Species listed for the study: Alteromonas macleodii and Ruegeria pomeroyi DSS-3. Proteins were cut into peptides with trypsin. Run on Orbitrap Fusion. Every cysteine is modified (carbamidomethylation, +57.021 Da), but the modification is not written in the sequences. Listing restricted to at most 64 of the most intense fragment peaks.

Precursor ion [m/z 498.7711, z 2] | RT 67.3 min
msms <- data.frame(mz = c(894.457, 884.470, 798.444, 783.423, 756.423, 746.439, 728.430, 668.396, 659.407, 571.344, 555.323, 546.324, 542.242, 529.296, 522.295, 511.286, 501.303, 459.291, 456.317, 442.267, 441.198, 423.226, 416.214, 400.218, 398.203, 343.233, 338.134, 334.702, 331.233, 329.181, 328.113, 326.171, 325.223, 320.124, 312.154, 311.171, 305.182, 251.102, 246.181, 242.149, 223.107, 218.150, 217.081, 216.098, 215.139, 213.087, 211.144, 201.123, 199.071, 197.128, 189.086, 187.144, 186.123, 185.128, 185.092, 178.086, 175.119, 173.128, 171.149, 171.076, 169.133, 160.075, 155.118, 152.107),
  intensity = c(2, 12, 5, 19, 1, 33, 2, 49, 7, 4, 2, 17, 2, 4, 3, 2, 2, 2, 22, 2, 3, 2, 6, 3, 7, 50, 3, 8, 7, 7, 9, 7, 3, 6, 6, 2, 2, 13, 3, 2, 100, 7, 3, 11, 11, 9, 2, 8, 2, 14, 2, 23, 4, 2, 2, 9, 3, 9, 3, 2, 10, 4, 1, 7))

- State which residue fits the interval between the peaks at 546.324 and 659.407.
  The gap equals 113.083 and corresponds to leucine or isoleucine (L/I), which has a residue mass of 113.084.

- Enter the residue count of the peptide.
  Length: 9 residues.

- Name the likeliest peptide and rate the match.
  SYSISQIAK
Match probability: 99%

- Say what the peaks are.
  223.11 a2
746.44 y7
546.32 y5
251.10 b2
201.12 y2-NH3
329.18 int. ISQ
331.23 y3
218.15 y2
659.41 y6
416.21 int. SISQ
320.12 b3-H2O
529.30 y5-NH3
338.13 b3
400.22 int. SQIA
442.27 y4-NH3
311.17 int. ISQ-H2O
459.29 y4
728.43 y7-H2O
Likely co-fragmented peptide: LTDPDLPVK (2+, m/z 499.28): b2 215.14, y2 246.18, y3 343.23, y4 456.32, b5 542.24, y5 571.34, y6 668.40, y7 783.42, y8 884.47